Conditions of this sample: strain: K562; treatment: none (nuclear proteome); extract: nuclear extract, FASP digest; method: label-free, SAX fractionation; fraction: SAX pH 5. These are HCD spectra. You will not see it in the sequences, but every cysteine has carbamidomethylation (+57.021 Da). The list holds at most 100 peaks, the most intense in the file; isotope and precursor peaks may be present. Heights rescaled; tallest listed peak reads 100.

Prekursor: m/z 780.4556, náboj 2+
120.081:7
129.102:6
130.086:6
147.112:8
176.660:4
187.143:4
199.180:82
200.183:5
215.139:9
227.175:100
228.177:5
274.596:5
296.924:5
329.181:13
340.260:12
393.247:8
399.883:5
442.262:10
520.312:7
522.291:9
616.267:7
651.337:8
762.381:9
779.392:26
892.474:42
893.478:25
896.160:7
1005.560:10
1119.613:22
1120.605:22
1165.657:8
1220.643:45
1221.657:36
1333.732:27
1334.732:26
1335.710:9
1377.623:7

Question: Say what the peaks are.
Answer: 227.175 -> b2 | 199.180 -> a2 | 1220.643 -> y10 | 892.474 -> y7 | 1333.732 -> y11 | 1334.732 -> y11 13C | 893.478 -> y7 13C | 329.181 -> int LTN | 340.260 -> b3 | 1005.560 -> y8 | 442.262 -> int LLTN | 522.291 -> y4 | 215.139 -> int LT | 393.247 -> y3 | 147.112 -> y1 | 651.337 -> y5 | 120.081 -> imm. F | 129.102 -> y1-H2O | 130.086 -> y1-NH3 | 200.183 -> a2 13C | 228.177 -> b2 13C | 187.143 -> int LT-CO

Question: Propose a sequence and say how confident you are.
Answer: ILLTNLLQEEFVK
How sure: 0.99
Competing matches: -

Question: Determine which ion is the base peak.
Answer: The peak at m/z 227.175 is the ion b2, which here means the first 2 residues (IL), charge 1+.

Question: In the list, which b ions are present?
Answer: b2 and b3.